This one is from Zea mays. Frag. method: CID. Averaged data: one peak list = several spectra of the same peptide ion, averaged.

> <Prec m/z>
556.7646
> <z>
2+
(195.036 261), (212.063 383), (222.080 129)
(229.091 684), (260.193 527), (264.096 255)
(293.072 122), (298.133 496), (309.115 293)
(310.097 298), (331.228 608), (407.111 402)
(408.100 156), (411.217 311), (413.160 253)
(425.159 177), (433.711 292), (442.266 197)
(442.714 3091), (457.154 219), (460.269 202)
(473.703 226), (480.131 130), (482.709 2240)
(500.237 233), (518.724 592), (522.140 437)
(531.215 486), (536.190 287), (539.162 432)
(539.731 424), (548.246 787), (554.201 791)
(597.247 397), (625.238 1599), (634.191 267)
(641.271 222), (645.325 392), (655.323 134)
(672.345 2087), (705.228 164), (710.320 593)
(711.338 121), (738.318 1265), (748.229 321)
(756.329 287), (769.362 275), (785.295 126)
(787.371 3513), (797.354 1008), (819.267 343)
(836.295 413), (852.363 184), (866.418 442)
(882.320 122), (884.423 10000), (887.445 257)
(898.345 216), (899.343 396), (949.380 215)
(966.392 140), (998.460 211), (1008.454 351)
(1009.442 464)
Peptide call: NNPDDPEALK, probability 99%
Residues the ladder does not order: D5-P6
Peak labels: 212.063 (b2-NH3); 229.091 (b2); 260.193 (y2); 298.133 (int PEA); 309.115 (b3-NH3); 331.228 (y3); 411.217 (int PEAL); 413.160 (int DPEA); 425.159 (int PDDP); 433.711 (y8-H2O²⁺); 442.714 (y8²⁺); 457.154 (int DDPE); 460.269 (y4); 539.162 (b5-NH3); 548.246 (p-NH3²⁺); 554.201 (int PDDPE); 625.238 (int PDDPEA); 655.323 (y6-NH3); 672.345 (y6); 769.362 (y7-H2O); 787.371 (y7); 836.295 (b8-NH3); 866.418 (y8-H2O); 884.423 (y8); 949.380 (b9-NH3); 966.392 (b9); 998.460 (y9)